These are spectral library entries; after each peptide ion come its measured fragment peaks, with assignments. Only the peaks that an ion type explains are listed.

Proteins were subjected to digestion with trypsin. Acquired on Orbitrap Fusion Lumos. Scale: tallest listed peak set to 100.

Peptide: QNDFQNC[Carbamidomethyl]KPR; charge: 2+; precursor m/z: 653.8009
101.070 / 16 <a1>
120.080 / 39 <imm. F>
175.118 / 27 <y1>
225.098 / 14 <b2-18>
226.081 / 30 <b2-17>
243.108 / 15 <b2>
272.170 / 100 <y2>
289.132 / 11 <internal C[Carbamidomethyl]K>
340.124 / 13 <b3-18>
341.109 / 43 <b3-17>
400.264 / 12 <y3>
475.232 / 15 <y7^2>
560.296 / 32 <y4>
657.318 / 17 <y5-17>
674.341 / 86 <y5>
785.363 / 27 <y6-17>
802.395 / 58 <y6>
949.465 / 52 <y7>
1064.496 / 61 <y8>
1178.519 / 24 <y9>
Chance of being right: 0.99

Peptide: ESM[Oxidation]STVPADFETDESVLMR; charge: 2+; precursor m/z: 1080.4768
175.118 / 6 <y1>
217.064 / 3 <internal SM[Oxidation]-18>
235.074 / 6 <internal SM[Oxidation]>
284.124 / 4 <internal PAD>
346.105 / 21 <b3-18>
364.114 / 5 <b3>
419.244 / 4 <y3>
463.183 / 2 <internal ADFE>
534.185 / 7 <b5-18>
605.343 / 9 <y5>
633.255 / 3 <b6-18>
661.286 / 2 <internal PADFET>
734.383 / 18 <y6>
849.417 / 2 <y7>
950.461 / 9 <y8>
1226.571 / 25 <y10>
1341.591 / 9 <y11>
1412.634 / 5 <y12>
1492.670 / 3 <y13-17>
1509.687 / 100 <y13>
1608.757 / 6 <y14>
Chance of being right: 0.99

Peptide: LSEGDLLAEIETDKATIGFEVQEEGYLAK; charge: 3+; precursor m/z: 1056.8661
102.055 / 13 <imm. E>
129.102 / 27 <y1-18>
147.113 / 12 <y1>
173.128 / 20 <a2>
183.112 / 22 <b2-18>
201.123 / 27 <b2>
217.081 / 17 <internal SE>
218.150 / 24 <y2>
284.088 / 17 <internal EGD-18>
286.140 / 19 <internal GDL>
302.097 / 24 <internal EGD>
312.155 / 13 <b3-18>
314.170 / 21 <internal LAE>
331.234 / 28 <y3>
389.129 / 31 <internal SEGD>
474.217 / 17 <a5>
484.202 / 38 <b5-18>
494.298 / 13 <y4>
502.213 / 32 <b5>
551.318 / 41 <y5>
587.305 / 25 <a6>
597.288 / 32 <b6-18>
615.296 / 30 <b6>
680.361 / 34 <y6>
809.407 / 30 <y7>
920.441 / 21 <y8-17>
937.461 / 38 <y8>
1036.526 / 42 <y9>
1165.577 / 28 <y10>
1369.661 / 100 <y12>
1482.748 / 33 <y13>
1583.796 / 29 <y14>
1654.842 / 20 <y15>
2441.205 / 36 <y22>
Chance of being right: 0.99